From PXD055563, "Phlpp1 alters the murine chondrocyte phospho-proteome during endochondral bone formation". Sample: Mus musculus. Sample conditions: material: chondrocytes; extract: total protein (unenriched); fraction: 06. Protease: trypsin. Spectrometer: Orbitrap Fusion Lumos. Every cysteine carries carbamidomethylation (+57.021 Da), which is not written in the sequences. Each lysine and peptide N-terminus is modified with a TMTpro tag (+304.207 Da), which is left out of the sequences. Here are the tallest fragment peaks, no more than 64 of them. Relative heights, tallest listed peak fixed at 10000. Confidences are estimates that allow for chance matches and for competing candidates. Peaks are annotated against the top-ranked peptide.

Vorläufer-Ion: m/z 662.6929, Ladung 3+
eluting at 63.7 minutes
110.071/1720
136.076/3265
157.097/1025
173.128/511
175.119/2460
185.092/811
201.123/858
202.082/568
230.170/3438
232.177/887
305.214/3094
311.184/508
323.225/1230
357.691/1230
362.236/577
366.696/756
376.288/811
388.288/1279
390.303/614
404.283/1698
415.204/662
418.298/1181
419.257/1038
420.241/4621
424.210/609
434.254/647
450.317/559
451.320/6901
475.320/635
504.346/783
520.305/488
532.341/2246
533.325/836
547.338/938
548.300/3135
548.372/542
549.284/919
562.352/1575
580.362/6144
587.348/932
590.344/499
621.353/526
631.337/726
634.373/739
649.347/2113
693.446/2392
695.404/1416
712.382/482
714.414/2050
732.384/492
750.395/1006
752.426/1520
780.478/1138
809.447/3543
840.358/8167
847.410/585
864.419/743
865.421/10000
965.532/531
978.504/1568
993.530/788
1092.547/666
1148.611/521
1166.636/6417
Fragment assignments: b5+ at 865.42; y1+ at 451.32; y2+ at 580.36; b1+ at 420.24; b2+ at 548.30; cleaved tag at 305.21; y3+ at 693.45; b3+ at 649.35; y2-H2O+ at 562.35; b6+ at 978.50; y4+ at 780.48; b4+ at 750.40; precursor++ at 993.53; b3-H2O+ at 631.34; b7+ at 1092.55; b5-H2O+ at 847.41; a3+ at 621.35; b4-H2O+ at 732.38; a2+ at 520.31
What it could be:
1. DQTTDLNNSLEK | high
PTMs: only the fixed ones
Elemental formula: C71[13C]14H142N18[15N]4O31
Error: +0.3 ppm
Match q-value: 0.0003